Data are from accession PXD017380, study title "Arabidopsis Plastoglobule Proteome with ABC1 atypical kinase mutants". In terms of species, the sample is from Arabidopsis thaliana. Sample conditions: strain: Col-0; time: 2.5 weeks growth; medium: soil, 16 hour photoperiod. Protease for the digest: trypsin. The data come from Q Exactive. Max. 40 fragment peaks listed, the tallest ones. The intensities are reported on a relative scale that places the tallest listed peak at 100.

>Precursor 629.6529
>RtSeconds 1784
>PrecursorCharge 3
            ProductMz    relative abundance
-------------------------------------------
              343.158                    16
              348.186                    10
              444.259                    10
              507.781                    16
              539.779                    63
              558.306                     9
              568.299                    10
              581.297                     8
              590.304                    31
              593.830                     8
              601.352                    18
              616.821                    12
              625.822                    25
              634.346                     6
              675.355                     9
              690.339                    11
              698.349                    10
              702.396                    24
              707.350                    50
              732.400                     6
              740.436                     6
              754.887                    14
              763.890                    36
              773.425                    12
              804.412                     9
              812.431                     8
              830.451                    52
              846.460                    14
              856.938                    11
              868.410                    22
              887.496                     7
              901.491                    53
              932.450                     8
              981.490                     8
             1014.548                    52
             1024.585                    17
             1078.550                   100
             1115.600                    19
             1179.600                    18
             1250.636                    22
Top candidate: SSSVLYATPLSM[+15.9949]KEETK [0.99]
Molecular formula: C81H135N19O30S
Calculated mass: 1885.9343 Da
Precursor error: +1.4 ppm
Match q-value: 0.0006
Neutral mass: 1885.937 Da
Peak labels: [(343.16, "b(4)-H2O+"), (507.78, "y(9)-CH4SO++"), (539.78, "y(9)++"), (558.31, "y(10)-CH4SO++"), (581.30, "y(10)-H2O++"), (590.30, "y(10)++"), (616.82, "y(11)-H2O++"), (625.82, "y(11)++"), (634.35, "y(5)+"), (675.36, "y(12)-CH4SO++"), (690.34, "b(7)-H2O+"), (698.35, "y(12)-H2O++"), (707.35, "y(12)++"), (754.89, "y(13)-H2O++"), (763.89, "y(13)++"), (804.41, "y(7)-CH4SO+"), (856.94, "y(15)++"), (868.41, "y(7)+"), (981.49, "y(8)+"), (1014.55, "y(9)-CH4SO+"), (1078.55, "y(9)+"), (1115.60, "y(10)-CH4SO+"), (1179.60, "y(10)+"), (1250.64, "y(11)+")]
Likely also present: KKDPGTIFVAGATGQAGIR [z=3] - y(7)+ 702.40, b(7)+ 740.44, y(8)+ 773.43, y(9)+ 830.45, y(10)+ 901.49